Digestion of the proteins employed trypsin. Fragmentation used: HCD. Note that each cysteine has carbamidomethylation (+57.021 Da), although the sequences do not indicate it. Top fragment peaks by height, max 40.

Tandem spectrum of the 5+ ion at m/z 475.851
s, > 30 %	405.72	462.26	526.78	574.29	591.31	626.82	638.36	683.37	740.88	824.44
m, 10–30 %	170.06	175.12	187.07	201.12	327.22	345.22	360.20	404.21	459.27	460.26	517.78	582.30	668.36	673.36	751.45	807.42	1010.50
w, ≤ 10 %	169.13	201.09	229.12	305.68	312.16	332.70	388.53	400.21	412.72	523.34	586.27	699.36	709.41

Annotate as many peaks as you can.
175.12  y1 +R
345.22  y3 +VA
460.26  y4 +D
405.72  y7^2+ +GHR
462.26  y8^2+ +L
526.78  y9^2+ +E
591.31  y10^2+ +E
626.82  y11^2+ +A
683.37  y12^2+ +L
740.88  y13^2+ +D
668.36  y18^3+
187.07  b2 +DA
586.27  b5 +WGR
699.36  b6 +L
1010.50  b9 +PVD
327.22  y3-18
517.78  y9-18^2+
582.30  y10-18^2+
201.09  internal AE
201.12  internal DL-28
229.12  internal DL
312.16  internal PVD
400.21  internal WGR

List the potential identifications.
DAWGRLPVDLAEELGHRDVAR
Estimated confidence: high
Other contenders: none found

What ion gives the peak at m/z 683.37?
The signal at m/z 683.37 is annotated y12^2+: the last 12 residues (LAEELGHRDVAR), charge 2+.